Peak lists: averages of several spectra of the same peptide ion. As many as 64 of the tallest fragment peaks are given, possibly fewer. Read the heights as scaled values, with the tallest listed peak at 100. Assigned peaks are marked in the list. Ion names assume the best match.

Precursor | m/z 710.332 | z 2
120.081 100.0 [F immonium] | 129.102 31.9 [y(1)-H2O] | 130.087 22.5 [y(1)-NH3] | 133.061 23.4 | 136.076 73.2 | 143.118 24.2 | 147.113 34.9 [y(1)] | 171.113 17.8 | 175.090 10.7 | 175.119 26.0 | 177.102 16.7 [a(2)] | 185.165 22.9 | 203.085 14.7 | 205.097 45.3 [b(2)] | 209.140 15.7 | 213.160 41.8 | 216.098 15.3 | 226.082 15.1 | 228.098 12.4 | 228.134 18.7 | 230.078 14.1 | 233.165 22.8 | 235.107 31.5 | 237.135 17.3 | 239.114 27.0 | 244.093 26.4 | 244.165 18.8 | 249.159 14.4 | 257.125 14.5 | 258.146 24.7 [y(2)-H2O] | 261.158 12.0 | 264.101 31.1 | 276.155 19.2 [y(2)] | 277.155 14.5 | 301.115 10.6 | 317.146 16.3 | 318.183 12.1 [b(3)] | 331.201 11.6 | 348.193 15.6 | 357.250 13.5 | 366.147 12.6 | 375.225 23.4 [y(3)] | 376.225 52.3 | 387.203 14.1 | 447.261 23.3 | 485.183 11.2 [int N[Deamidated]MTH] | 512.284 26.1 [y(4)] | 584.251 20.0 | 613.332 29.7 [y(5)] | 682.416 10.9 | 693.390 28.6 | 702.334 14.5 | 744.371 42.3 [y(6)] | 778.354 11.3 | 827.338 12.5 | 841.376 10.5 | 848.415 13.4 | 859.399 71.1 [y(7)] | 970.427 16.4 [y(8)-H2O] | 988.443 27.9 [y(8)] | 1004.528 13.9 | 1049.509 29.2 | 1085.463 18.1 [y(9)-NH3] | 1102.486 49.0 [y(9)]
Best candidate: FGINEN[Deamidated]MTHVEK (prob. 0.99)
Modifications: deamidation on N6 | Formula: C61H94N16O21S | Monoisotopic mass: 1418.6500 Da | Matched intensity: 41% | Cleavages seen: 10 of 11 | Protein's organism: Escherichia coli

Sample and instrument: The analysed material came from Escherichia coli. The fragmentation method was HCD.